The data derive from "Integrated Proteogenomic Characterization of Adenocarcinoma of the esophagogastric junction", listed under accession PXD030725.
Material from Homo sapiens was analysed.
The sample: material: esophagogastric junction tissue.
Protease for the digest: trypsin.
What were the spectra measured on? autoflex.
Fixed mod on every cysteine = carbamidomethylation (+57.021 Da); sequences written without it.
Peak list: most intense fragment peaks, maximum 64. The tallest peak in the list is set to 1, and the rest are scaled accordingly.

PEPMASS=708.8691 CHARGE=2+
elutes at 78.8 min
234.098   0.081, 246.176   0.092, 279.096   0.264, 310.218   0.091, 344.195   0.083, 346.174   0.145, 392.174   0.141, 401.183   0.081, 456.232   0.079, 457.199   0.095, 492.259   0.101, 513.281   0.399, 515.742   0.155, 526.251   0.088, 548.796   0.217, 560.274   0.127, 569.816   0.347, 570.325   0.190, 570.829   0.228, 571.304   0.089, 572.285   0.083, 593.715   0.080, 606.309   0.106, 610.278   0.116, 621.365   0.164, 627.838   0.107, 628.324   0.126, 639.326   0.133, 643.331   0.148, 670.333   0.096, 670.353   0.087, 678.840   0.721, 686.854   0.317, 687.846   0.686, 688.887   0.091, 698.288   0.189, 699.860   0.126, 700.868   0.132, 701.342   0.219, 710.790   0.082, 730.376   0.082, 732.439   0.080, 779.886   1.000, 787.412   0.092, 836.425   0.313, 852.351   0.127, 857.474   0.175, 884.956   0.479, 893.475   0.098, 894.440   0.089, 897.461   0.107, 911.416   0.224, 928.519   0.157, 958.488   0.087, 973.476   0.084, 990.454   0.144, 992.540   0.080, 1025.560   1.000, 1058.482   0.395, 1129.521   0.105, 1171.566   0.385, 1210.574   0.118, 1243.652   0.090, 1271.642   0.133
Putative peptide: YDLPATIDFIVK, carrying a sodium ion in place of a proton (+21.982 Da) at an undetermined site
ID confidence: good, 90%
Protein: Gastric triacylglycerol lipase (LIPF, P07098)
Measured neutral mass: 1415.724 Da
Labelled peaks: y2 246.176; y5 643.331; y7 857.474; y8 928.519; y9 1025.560; y9(2+) 513.281; b2 279.096; b3 392.174; b5 560.274; b8 911.416; b9 1058.482; b10 1171.566; prec-H2O(2+) 699.860